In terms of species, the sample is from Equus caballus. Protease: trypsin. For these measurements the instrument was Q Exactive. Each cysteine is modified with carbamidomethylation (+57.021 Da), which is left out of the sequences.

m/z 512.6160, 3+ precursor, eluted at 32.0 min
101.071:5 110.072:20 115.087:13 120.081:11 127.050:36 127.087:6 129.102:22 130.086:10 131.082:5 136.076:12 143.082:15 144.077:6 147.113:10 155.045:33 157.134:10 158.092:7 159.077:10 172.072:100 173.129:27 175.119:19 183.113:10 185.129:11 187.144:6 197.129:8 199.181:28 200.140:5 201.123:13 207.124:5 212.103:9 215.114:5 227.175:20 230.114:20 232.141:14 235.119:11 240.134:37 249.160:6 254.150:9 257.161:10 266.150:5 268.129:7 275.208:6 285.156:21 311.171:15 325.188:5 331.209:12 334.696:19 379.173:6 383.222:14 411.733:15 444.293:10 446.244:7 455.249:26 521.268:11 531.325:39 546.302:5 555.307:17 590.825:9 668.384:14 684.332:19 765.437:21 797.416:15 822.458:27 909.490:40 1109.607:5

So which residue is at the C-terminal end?
Arginine, i.e. R.

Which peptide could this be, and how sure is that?
GNLAASLSGPHSIVGR
Chance of being right: 99%
Other possibilities: -

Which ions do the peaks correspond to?
110.07	H immonium
115.09	AA-28 internal
131.08	AS-28 internal
143.08	AA internal
144.08	a2
155.05	b2-17
157.13	LA-28 internal
158.09	y1-17
159.08	AS internal
172.07	b2
173.13	SL-28 internal
175.12	y1
183.11	SL-18 internal
185.13	LA internal
201.12	SL internal
207.12	PH-28 internal
212.10	AAS-18 internal
215.11	y2-17
230.11	AAS internal
232.14	y2
235.12	PH internal
257.16	a3
268.13	b3-17
285.16	b3
331.21	y3
334.70	y6^2
379.17	SGPH internal
383.22	y7^2
411.73	y8^2
444.29	y4
446.24	y9-18^2
455.25	y9^2
531.33	y5
546.30	y11-18^2
555.31	y11^2
590.83	y12^2
668.38	y6
765.44	y7
822.46	y8
909.49	y9
1109.61	y11

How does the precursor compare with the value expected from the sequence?
The calculated m/z is 512.6145, so the error is +3.0 ppm.

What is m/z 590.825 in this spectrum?
Ion: y12^2. m/z: 590.825. Corresponds to the last 12 residues (ASLSGPHSIVGR), charge 2+.

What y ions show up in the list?
y1, y2, y3, y4, y5, y6, y7, y8, y9, y11 and y12.